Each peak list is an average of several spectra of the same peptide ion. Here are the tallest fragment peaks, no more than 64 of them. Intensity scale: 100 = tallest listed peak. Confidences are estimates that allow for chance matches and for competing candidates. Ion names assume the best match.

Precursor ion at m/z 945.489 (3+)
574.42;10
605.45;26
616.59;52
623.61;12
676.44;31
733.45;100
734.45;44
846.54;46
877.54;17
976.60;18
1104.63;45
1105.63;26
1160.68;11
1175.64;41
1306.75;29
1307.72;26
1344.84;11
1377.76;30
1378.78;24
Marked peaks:
- 605.45: y5
- 616.59: b13^2
- 676.44: y6
- 733.45: y7
- 734.45: y7+i
- 846.54: y8
- 877.54: b9
- 1104.63: y10
- 1105.63: y10+i
- 1160.68: b12
- 1175.64: y11
- 1306.75: y12
- 1307.72: y12+i
- 1344.84: b14
- 1377.76: y13
- 1378.78: y13+i
Putative peptide: GETHQGPAVLGIALIAMAEELGAEMAVR (90%)
Elemental formula: C122H204N34O39S2; Intensity explained: 93%; Backbone bonds with an ion: 12 of 27

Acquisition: The sample material stems from Zea mays. For these spectra the fragmentation method was HCD. Low-resolution MS/MS; allow 0.5 m/z on fragment masses.